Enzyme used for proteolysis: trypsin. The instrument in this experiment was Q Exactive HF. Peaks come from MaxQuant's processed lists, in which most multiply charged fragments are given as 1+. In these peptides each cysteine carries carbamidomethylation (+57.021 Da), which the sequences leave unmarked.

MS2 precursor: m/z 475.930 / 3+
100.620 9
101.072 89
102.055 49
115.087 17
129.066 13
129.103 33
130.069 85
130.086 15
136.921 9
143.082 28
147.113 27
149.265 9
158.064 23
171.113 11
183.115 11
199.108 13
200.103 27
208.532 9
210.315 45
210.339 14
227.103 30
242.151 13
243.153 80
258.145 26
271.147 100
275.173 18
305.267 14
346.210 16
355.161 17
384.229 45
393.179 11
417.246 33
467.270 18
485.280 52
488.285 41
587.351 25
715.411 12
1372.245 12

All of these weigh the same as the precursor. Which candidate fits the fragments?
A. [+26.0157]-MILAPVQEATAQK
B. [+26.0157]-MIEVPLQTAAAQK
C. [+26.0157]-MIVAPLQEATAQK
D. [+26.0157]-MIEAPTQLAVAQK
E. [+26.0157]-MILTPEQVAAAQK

Option: E; peptide: [+26.0157]-MILTPEQVAAAQK.

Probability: 90%
Peak assignments:
- immonium Q, 101.072
- immonium E, 102.055
- internal-AA-CO, 115.087
- y1-H2O, 129.103
- a1, 130.069
- y1-NH3, 130.086
- internal-AA, 143.082
- y1, 147.113
- b1, 158.064
- internal-VA, 171.113
- internal-TP, 199.108
- internal-AQ, 200.103
- internal-PE, 227.103
- internal-VAA, 242.151
- a2, 243.153
- y2-NH3, 258.145
- b2, 271.147
- y2, 275.173
- y3, 346.210
- internal-PEQ, 355.161
- b3, 384.229
- y4, 417.246
- b4-H2O, 467.270
- b4, 485.280
- y5, 488.285
- y6, 587.351
- y7, 715.411